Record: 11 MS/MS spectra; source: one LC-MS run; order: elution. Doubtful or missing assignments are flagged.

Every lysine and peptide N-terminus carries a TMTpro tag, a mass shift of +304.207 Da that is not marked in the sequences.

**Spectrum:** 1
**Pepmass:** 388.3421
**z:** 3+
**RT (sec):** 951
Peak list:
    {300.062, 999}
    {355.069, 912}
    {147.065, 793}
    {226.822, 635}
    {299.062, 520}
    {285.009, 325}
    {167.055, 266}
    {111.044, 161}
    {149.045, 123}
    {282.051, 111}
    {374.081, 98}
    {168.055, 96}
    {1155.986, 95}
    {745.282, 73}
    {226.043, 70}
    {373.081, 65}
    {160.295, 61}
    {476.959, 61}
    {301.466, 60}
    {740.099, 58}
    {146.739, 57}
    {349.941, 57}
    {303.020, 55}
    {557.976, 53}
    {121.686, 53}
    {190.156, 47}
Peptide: unidentified

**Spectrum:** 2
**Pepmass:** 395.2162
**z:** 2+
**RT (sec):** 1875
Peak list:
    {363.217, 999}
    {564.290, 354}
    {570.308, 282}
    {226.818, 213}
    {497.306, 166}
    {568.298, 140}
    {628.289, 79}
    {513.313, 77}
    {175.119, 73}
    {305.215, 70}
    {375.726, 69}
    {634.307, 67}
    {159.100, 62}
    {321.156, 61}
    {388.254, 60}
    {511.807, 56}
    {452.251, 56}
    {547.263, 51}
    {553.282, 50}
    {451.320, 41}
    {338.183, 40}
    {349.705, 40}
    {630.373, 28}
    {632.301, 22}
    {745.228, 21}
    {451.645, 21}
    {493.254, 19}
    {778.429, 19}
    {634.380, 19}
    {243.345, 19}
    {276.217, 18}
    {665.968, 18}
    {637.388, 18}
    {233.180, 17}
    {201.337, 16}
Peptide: none found

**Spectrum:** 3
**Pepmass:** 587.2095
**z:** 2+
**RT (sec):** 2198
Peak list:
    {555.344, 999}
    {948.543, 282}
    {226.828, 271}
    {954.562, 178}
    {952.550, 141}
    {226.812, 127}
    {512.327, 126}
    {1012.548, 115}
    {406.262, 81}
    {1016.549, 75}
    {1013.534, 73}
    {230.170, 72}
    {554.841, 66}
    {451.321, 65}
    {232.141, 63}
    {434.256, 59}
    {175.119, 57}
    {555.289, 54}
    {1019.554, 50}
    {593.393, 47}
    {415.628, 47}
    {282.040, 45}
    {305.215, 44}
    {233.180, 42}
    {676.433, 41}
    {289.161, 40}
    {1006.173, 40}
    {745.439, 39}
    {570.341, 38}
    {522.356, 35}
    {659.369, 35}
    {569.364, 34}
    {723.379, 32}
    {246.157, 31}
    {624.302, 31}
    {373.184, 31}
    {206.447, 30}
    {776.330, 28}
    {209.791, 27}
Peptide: unknown

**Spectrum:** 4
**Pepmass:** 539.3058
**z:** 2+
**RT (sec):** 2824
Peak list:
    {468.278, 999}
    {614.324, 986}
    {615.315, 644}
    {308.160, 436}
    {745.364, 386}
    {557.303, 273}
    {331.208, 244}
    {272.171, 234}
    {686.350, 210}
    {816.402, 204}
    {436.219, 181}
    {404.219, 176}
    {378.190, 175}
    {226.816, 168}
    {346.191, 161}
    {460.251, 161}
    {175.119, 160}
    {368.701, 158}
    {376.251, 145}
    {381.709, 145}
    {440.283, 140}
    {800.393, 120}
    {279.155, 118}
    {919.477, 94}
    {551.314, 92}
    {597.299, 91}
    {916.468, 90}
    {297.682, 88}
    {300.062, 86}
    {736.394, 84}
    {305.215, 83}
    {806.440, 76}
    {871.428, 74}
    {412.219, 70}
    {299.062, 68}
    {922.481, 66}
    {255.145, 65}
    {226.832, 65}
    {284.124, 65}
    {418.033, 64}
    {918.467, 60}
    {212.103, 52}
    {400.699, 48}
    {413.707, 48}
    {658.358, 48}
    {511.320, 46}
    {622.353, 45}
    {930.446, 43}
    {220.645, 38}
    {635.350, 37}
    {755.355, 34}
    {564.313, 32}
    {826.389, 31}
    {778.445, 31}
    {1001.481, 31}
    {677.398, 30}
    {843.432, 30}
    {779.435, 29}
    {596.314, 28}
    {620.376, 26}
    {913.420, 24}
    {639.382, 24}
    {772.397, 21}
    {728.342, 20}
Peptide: ALMGEPR (weak, 50%)
Fragment matches: {"272.171": "y2+", "175.119": "y1+", "376.251": "b1+", "305.215": "whole tag", "806.440": "b5+", "255.145": "y2-NH3+", "778.445": "a5+", "677.398": "b4+", "620.376": "b3+"}
Probably co-isolated: YM(ox)ANAMGPEGVR (3+), giving y3+ 331.208, y4+ 460.251, y5+ 557.303, y6+ 614.324, b2+ 615.315, b3+ 686.350, y7+ 745.364, b4+ 800.393, y8+ 816.402, b5+ 871.428, y9+ 930.446, y10+ 1001.481

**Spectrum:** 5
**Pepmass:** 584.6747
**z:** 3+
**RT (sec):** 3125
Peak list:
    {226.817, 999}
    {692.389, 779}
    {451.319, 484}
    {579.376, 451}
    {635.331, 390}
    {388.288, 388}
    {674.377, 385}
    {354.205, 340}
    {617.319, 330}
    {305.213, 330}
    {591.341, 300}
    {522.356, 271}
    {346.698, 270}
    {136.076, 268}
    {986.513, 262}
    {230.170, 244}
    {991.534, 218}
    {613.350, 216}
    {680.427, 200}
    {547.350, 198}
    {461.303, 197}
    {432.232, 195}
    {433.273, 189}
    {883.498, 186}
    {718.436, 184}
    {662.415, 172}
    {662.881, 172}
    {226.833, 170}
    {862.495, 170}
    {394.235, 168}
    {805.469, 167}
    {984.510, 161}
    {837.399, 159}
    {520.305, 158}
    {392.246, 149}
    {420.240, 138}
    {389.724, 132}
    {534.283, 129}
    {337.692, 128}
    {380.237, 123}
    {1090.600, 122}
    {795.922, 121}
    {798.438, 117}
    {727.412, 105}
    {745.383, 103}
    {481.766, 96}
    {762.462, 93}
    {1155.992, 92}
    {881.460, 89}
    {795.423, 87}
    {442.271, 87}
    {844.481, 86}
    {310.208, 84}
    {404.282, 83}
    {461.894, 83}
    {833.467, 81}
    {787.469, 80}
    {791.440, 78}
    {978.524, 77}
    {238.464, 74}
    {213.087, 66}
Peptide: QSATLGEVKNP (strong, 95%)
Modifications: only the fixed ones
Elemental formula: C64[13C]14H132N16[15N]4O24
Calculated monoisotopic mass: 1751.0074 Da
Fragment matches: {"692.389": "b4+", "674.377": "b4-H2O+", "305.213": "whole tag", "591.341": "b3+", "991.534": "b7+", "433.273": "b1+", "718.436": "internal-GEVK", "662.415": "y3+", "862.495": "b6+", "805.469": "b5+", "520.305": "b2+", "1090.600": "b8+", "844.481": "b6-H2O+", "787.469": "b5-H2O+", "213.087": "y2-NH3+"}

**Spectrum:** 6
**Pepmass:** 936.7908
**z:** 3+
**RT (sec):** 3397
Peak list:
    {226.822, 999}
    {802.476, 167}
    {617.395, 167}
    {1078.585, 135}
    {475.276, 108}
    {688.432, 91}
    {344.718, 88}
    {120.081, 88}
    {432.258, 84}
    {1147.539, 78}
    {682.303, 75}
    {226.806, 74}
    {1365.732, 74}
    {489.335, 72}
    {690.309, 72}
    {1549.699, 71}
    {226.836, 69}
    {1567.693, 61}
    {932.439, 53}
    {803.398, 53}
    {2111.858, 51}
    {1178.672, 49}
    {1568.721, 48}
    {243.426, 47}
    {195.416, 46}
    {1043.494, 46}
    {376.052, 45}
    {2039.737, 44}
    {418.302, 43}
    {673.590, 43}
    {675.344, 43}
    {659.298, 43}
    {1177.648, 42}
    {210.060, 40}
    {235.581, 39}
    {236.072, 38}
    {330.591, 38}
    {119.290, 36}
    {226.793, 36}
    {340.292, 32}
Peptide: LAQANFEVSM(ox)SYSQEQQDAVSR (strong, 90%)
Modifications: oxidation on M10
Elemental formula: C112[13C]7H187N31[15N]2O43S
Calculated monoisotopic mass: 2807.3357 Da
Fragment matches: {"802.476": "b5+", "617.395": "b3+", "1078.585": "b7+", "688.432": "b4+", "120.081": "Imm-F", "432.258": "y4+", "1147.539": "y10+", "489.335": "b2+", "690.309": "y12-H2O++", "1567.693": "y14-CH4SO+", "932.439": "y8+", "803.398": "y7+", "418.302": "b1+", "675.344": "y6+", "1177.648": "b8+"}

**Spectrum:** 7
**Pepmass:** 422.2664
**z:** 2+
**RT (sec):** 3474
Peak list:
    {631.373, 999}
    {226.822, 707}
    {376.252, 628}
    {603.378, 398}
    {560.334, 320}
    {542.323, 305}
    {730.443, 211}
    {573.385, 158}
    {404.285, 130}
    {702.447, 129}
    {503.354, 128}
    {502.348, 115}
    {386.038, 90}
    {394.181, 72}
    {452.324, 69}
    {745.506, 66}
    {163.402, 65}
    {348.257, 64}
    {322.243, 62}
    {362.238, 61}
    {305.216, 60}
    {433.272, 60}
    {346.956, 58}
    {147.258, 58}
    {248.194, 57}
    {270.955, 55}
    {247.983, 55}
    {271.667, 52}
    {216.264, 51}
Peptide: no reliable match

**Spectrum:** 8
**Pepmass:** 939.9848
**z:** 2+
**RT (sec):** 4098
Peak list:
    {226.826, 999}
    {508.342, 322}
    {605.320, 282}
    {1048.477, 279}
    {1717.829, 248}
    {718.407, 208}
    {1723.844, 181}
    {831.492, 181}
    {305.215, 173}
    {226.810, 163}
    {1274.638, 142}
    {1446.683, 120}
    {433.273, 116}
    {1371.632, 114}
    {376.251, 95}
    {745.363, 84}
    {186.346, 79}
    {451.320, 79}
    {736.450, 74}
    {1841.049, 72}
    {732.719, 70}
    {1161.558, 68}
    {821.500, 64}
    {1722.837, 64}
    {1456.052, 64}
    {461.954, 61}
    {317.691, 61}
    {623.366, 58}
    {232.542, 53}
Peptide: no confident match

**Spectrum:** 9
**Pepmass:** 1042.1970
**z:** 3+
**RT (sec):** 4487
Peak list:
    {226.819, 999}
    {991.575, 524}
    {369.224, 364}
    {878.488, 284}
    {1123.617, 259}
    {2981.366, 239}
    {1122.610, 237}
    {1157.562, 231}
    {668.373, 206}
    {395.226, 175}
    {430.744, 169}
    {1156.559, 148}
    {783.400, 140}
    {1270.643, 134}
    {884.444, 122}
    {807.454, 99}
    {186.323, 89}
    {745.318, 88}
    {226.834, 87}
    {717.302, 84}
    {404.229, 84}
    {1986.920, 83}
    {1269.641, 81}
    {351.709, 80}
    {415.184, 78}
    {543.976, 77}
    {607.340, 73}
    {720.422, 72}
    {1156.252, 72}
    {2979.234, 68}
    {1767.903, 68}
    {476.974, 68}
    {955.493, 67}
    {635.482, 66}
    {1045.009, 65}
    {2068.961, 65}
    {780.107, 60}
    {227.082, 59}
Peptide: unidentified

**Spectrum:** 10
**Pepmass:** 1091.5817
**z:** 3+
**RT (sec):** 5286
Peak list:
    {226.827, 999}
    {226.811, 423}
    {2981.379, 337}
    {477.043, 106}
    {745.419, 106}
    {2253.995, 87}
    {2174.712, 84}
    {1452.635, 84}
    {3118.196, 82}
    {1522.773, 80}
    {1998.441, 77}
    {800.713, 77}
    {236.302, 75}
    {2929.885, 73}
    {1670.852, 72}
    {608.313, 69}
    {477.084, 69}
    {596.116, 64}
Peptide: unidentified

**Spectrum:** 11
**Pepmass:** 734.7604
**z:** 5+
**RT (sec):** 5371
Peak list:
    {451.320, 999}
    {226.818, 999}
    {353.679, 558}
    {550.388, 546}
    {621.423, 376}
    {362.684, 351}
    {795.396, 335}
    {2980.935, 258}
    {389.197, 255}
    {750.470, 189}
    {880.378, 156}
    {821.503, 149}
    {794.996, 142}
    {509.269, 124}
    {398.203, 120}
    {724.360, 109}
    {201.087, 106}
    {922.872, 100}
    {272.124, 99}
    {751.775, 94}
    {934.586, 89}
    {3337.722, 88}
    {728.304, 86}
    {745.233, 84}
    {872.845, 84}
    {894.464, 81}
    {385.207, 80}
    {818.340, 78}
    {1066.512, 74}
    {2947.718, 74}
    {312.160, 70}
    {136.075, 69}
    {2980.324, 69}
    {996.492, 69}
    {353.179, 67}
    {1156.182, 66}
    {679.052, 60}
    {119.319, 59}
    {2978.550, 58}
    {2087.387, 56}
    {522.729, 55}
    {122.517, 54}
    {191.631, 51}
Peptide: none found

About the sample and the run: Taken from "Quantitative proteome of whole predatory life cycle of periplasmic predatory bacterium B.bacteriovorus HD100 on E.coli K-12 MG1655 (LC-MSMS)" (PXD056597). Sample species: Bdellovibrio bacteriovorus HD100. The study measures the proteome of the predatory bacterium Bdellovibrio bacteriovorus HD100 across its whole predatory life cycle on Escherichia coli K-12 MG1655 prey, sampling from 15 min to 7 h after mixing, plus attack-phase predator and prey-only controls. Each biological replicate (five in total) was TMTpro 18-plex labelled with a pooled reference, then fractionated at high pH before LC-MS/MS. Conditions of this sample: strain: HD100 and K-12 MG1655; material: cell pellet; genotype: wild type; medium: Ca/HEPES buffer. Cleaved with trypsin. Mass spectrometer used: Orbitrap Fusion Lumos.